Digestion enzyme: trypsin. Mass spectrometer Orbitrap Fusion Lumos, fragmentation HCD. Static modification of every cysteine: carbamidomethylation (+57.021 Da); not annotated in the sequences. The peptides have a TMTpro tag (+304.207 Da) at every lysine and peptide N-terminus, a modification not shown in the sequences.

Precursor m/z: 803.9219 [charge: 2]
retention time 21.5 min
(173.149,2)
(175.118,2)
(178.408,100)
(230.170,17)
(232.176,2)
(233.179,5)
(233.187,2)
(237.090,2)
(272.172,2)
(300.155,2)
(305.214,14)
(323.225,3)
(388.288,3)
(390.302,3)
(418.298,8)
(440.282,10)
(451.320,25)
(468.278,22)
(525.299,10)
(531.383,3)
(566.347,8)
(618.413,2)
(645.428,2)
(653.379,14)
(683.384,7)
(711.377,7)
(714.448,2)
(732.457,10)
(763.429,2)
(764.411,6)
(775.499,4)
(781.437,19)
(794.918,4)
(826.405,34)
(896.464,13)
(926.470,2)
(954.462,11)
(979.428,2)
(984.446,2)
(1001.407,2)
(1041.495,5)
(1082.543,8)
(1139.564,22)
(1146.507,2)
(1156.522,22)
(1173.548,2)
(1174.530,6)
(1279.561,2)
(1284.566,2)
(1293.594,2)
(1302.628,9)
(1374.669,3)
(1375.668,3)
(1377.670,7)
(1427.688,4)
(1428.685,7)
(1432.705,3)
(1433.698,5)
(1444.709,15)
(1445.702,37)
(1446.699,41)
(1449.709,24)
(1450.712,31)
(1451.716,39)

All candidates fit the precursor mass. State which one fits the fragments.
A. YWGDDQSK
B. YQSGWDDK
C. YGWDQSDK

C - YGWDQSDK.

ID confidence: 99%
Labelled peaks:
- 451.320: y_1
- 566.347: y_2
- 653.379: y_3
- 781.437: y_4
- 896.464: y_5
- 1082.543: y_6
- 1139.564: y_7
- 468.278: b_1
- 525.299: b_2
- 711.377: b_3
- 826.405: b_4
- 954.462: b_5
- 1041.495: b_6
- 1156.522: b_7
- 763.429: y_4-H2O
- 764.411: y_4-NH3
- 440.282: a_1
- 683.384: a_3
- 926.470: a_5
- 794.918: precursor-H2O++
- 305.214: tag ion